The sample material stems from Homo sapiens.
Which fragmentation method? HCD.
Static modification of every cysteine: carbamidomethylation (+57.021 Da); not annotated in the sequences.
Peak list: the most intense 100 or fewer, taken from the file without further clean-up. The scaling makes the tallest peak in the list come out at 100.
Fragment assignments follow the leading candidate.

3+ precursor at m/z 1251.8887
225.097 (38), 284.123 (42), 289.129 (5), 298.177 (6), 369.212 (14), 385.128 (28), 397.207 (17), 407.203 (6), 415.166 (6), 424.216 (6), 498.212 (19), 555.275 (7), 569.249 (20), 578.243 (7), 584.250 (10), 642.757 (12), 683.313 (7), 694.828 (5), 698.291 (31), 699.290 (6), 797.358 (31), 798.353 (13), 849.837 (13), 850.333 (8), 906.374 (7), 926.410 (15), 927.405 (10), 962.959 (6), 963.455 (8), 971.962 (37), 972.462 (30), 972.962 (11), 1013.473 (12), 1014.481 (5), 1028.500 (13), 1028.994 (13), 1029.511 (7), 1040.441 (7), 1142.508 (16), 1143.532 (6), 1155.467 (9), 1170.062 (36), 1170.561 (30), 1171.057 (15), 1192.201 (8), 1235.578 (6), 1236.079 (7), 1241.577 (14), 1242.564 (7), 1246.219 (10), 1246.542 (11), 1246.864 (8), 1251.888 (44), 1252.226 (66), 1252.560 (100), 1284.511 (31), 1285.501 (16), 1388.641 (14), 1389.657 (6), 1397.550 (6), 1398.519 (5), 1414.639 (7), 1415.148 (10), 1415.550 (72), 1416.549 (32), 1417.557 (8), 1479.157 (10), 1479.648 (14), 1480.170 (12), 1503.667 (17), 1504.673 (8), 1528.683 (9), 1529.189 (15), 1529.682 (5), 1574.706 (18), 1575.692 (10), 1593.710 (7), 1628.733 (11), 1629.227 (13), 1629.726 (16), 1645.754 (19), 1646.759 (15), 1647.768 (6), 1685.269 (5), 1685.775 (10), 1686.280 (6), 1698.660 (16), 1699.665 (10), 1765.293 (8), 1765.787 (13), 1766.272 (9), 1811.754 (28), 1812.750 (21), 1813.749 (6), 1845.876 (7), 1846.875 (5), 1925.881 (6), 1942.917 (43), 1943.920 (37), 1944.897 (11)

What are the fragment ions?
* 1252.560 = precursor^3 M+2
* 1415.550 = b12
* 1252.226 = precursor^3 M+1
* 1251.888 = precursor^3
* 1942.917 = y17
* 284.123 = internal PAD
* 225.097 = b2
* 1943.920 = y17 M+1
* 971.962 = y17^2
* 1170.062 = y21^2
* 1416.549 = b12 M+1
* 1284.511 = b11
* 797.358 = b7
* 698.291 = b6
* 972.462 = y17^2 M+1
* 1170.561 = y21^2 M+1
* 1811.754 = b16
* 385.128 = b3
* 1812.750 = b16 M+1
* 569.249 = b5
* 1645.754 = y14
* 498.212 = b4
* 1574.706 = y13
* 1503.667 = y12
* 397.207 = internal PADL
* 1629.726 = y29^2 M+2
* 1698.660 = b15
* 1142.508 = y9
* 926.410 = b8
* 1529.189 = y27^2 M+1
* 1646.759 = y14 M+1
* 1171.057 = y21^2 M+2
* 1479.648 = y26^2 M+1
* 369.212 = internal PSLA
* 1388.641 = y11
* 1241.577 = y10
* 1765.787 = y31^2 M+1
* 1028.994 = y18^2 M+1
* 849.837 = b15^2
* 1028.500 = y18^2
* 1629.227 = y29^2 M+1
* 642.757 = b11^2
* 1013.473 = y8
* 1628.733 = y29^2
* 972.962 = y17^2 M+2
* 1699.665 = b15 M+1
* 1415.148 = b26^2 M+1
* 584.250 = y4
* 1479.157 = y26^2
* 1246.219 = precursor-NH3^3
* 1685.775 = y30^2 M+1
* 927.405 = b8 M+1
* 1528.683 = y27^2
* 1155.467 = b10
* 1765.293 = y31^2
* 850.333 = b15^2 M+1
* 1417.557 = b12 M+2
* 1504.673 = y12 M+1
* 963.455 = y17-NH3^2
* 683.313 = y5
* 555.275 = internal PSLAAD
* 906.374 = b16^2
* 1236.079 = y22^2 M+1
* 1845.876 = y16
* 1040.441 = b9
* 578.243 = b10^2
* 1414.639 = b26^2
* 1813.749 = b16 M+2
* 1397.550 = b12-H2O
* 1647.768 = y14 M+2
* 699.290 = b6 M+1
* 298.177 = internal LPS
* 415.166 = internal MPAD
* 962.959 = y17-H2O^2
* 1686.280 = y30^2 M+2
* 424.216 = y3
* 1925.881 = y17-NH3
* 1235.578 = y22^2
* 1529.682 = y27^2 M+2
* 1685.269 = y30^2
* 1398.519 = b12-NH3
* 1014.481 = y8 M+1
* 1846.875 = y16 M+1
* 694.828 = y11^2

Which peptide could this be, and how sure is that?
* SHCIAEVENDEMPADLPSLAADFVESKDVCKNY | 0.99

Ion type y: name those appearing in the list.
y3, y4, y5, y8, y9, y10, y11, y12, y13, y14, y16, y17, y18, y21, y22, y26, y27, y29, y30 and y31.